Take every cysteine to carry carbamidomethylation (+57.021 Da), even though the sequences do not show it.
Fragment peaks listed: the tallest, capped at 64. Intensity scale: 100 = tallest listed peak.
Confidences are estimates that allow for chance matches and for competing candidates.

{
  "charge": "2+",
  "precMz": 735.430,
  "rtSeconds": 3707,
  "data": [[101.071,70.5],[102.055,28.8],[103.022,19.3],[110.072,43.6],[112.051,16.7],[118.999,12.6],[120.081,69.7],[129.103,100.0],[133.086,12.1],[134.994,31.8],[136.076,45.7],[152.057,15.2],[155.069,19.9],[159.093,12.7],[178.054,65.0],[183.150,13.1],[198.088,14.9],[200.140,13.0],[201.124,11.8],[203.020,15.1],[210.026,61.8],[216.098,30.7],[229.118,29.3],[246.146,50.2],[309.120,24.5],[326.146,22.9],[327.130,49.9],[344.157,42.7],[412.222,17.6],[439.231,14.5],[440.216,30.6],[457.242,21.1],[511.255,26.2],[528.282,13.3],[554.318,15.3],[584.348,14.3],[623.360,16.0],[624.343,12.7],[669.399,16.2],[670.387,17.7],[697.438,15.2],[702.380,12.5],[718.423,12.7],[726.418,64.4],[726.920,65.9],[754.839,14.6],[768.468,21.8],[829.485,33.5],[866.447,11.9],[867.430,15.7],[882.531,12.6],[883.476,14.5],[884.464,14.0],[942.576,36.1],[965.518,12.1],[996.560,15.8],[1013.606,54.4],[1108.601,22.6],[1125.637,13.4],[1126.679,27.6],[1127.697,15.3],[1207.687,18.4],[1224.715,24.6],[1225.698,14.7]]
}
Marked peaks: 101.071 -> a1; 102.055 -> immonium E; 198.088 -> b2-18; 216.098 -> b2; 229.118 -> y2-17; 246.146 -> y2; 326.146 -> b3-18; 327.130 -> b3-17; 344.157 -> b3; 439.231 -> b4-18; 440.216 -> b4-17; 457.242 -> b4; 511.255 -> b5-17; 528.282 -> b5; 554.318 -> b10-18(2+); 623.360 -> b6-18; 624.343 -> b6-17; 697.438 -> y6-18; 726.418 -> precursor-18(2+); 726.920 -> precursor-17(2+); 829.485 -> y7; 866.447 -> b8-18; 867.430 -> b8-17; 884.464 -> b8; 942.576 -> y8; 996.560 -> y9-17; 1013.606 -> y9; 1108.601 -> b10-17; 1125.637 -> b10; 1126.679 -> y10; 1207.687 -> b11-17; 1224.715 -> b11
Top hit: QSQIALNEKLVNL
P(correct): 99%
Could also be: none found
Formula: C64H112N18O21
Explained intensity: 54%
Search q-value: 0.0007
Protein: Eukaryotic translation initiation factor 3 subunit F (EIF3F, O00303)
Position in protein: 345-357
Specificity: one end was not made by the enzyme
Order taken from the database: Q1-S2, N7-E8, K9-L10, N12-L13

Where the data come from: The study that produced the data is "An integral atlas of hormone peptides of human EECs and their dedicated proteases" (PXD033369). Sample from Homo sapiens. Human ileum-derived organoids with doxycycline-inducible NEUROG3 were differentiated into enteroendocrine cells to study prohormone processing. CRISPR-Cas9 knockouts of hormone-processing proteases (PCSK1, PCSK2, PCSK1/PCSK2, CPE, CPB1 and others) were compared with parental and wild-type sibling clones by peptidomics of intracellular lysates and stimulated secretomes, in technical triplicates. The sample: genotype: PCSK1 knockout. Proteins were digested with trypsin. The instrument was Orbitrap Exploris 480.